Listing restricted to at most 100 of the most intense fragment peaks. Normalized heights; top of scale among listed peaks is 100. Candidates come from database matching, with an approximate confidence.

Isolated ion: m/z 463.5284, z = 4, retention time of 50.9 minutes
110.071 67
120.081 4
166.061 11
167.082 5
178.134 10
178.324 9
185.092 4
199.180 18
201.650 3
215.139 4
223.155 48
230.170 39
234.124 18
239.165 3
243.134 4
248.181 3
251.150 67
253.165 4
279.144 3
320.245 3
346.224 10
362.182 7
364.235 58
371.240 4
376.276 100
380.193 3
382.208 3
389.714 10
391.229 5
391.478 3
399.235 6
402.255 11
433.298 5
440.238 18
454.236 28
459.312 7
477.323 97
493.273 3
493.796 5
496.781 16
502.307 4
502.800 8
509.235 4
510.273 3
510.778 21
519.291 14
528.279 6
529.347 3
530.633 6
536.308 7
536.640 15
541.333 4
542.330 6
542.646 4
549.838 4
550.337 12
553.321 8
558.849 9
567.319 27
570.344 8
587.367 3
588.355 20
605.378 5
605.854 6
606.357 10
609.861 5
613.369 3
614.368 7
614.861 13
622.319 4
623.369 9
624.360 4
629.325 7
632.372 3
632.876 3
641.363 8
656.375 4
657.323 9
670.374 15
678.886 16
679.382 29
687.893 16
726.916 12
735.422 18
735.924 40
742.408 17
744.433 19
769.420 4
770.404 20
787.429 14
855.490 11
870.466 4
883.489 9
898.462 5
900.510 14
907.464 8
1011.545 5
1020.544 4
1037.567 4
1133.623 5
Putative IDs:
1. LLHIEELRELQTK(+229.16) | 95%
Modifications: a TMT 6/10/11-plex tag on K13 | Formula: C80[13C]4H144N21[15N]O24 | Theoretical neutral mass: 1850.0828 Da | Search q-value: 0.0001 | Stretches of unproven order: L1-H3
Annotation:
ion	m/z
y1	376.276
y3	605.378
y6^2+	502.307
y7^2+	558.849
y8^2+	623.369
y10^2+	744.433
b3	364.235
b4	477.323
b4^2+	239.165
b5	606.357
b8^2+	502.800
b9	1133.623
b9^2+	567.319
b11^2+	687.893
y3-H2O	587.367
y7-H2O^2+	549.838
y7-NH3^2+	550.337
y8-H2O^2+	614.368
y10-H2O^2+	735.422
y10-NH3^2+	735.924
b3-H2O	346.224
b4-H2O	459.312
b5-H2O	588.355
b8-H2O^2+	493.796
b10-H2O^2+	614.861
b11-H2O^2+	678.886
b11-NH3^2+	679.382
a2	199.180
IE-CO internal	215.139
LH-CO internal	223.155
IE internal	243.134
LH internal	251.150
HIE-H2O internal	362.182
HIE internal	380.193
ELR internal	399.235
LHIE internal	493.273
HIEE internal	509.235
EELR internal	528.279
imm. H	110.071
tag ion	230.170

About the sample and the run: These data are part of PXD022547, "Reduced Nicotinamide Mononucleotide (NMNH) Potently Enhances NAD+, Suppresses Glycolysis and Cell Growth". Organism(s): Homo sapiens. Sample conditions: material: cultured cells. Peptides were produced with trypsin as the protease. MS/MS on Orbitrap Fusion Lumos, fragmentation by HCD.